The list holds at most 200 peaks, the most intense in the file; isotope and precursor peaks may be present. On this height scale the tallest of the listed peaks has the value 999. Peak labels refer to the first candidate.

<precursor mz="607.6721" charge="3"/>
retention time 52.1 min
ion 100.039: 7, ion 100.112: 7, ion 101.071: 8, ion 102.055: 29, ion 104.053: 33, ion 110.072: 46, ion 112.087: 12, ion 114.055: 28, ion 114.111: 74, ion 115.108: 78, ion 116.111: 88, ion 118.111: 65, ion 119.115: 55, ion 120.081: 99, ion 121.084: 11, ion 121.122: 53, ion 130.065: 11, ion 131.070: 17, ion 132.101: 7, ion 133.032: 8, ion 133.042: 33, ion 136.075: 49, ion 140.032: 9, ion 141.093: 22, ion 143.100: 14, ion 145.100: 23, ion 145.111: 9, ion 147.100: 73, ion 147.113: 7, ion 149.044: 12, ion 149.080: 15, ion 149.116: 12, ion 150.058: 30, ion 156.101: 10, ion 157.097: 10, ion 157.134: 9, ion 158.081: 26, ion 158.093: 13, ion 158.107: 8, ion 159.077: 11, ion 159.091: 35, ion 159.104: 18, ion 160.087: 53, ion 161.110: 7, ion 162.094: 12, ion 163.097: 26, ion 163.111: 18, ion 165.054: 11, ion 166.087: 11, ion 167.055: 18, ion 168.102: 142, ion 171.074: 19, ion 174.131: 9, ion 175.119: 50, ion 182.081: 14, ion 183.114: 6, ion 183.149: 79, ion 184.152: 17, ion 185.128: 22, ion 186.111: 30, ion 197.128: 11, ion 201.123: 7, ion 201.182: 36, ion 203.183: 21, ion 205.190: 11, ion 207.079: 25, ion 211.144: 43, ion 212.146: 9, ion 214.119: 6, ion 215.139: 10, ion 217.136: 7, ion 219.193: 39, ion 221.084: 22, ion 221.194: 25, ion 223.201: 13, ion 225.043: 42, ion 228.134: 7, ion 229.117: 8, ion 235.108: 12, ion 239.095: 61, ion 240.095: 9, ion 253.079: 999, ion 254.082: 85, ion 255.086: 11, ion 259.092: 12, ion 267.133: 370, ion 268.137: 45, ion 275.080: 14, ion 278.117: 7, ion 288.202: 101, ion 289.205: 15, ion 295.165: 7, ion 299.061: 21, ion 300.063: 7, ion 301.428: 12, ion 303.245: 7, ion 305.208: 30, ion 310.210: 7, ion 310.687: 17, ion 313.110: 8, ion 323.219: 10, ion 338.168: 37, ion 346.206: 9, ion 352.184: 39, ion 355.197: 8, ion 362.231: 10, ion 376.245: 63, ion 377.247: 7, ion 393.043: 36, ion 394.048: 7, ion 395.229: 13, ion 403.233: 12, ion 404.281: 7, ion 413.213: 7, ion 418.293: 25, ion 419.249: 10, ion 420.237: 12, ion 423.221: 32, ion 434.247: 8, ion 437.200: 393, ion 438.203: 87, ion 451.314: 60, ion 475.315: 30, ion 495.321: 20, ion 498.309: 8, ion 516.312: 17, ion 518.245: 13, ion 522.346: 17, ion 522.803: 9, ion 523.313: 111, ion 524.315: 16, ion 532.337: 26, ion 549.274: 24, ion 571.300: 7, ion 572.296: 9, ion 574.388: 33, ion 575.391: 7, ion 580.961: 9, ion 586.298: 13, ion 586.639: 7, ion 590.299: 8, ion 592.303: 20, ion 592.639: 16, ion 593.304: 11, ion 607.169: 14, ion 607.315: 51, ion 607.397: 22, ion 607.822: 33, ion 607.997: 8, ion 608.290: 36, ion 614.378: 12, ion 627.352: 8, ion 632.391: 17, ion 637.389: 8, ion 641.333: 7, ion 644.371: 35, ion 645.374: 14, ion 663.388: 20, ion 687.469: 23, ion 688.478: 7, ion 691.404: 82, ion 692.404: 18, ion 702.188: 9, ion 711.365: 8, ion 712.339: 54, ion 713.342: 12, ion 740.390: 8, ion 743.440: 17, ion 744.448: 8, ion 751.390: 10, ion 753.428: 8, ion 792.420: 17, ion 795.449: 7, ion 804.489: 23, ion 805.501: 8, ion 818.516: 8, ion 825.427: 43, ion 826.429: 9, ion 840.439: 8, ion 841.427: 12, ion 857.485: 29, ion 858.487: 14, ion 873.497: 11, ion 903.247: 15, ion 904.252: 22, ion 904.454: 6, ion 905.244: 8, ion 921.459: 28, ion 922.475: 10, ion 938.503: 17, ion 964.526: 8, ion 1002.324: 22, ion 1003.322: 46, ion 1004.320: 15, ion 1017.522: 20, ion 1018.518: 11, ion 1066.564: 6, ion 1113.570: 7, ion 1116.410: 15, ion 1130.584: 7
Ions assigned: 175.12 = y1 | 288.20 = y2 | 403.23 = y3 | 516.31 = y4 | 644.37 = y5 | 743.44 = y6 | 857.49 = y7 | 1017.52 = y8 | 1130.58 = y9 | 376.25 = b1 | 523.31 = b2 | 691.40 = b4 | 804.49 = b5 | 964.53 = b6 | 158.09 = y1-NH3 | 498.31 = y4-H2O | 627.35 = y5-NH3 | 420.24 = y7-H2O++ | 1113.57 = y9-NH3 | 641.33 = y11-NH3++ | 495.32 = a2 | 101.07 = Q immonium | 112.09 = R-NH3 immonium | 133.04 = C(cam) immonium | 114.11 = tag reporter | 115.11 = tag reporter | 116.11 = tag reporter | 118.11 = tag reporter | 119.12 = tag reporter | 121.12 = tag reporter | 289.21 = y2 13C | 377.25 = b1 13C | 524.32 = b2 13C | 645.37 = y5 13C | 692.40 = b4 13C | 744.45 = y6 13C | 858.49 = y7 13C | 1018.52 = y8 13C
Top hit: (+304.21)-AFPALC(+57.02)NVQIDLR (90%)
PTMs: an iTRAQ 8-plex tag on the N-terminus and carbamidomethylation on C6
Calculated monoisotopic mass: 1819.9921 Da
Precursor error: +1.3 ppm
Explained intensity: 19%
Backbone bonds with an ion: 11 of 12
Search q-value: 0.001
Protein match: Putative membrane glycoprotein LIG-1 (C7M84_001429, A0A3R7SXD1)
Protein positions: 388-400
Neutral mass: 1819.994 Da
Residues the ladder does not order: P3-A4

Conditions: Material from Penaeus vannamei was analysed. The sample: material: hepatopancreas; treatment: white spot syndrome virus infection; time: 12 h post infection. For digestion, trypsin was used. The data come from Q Exactive HF.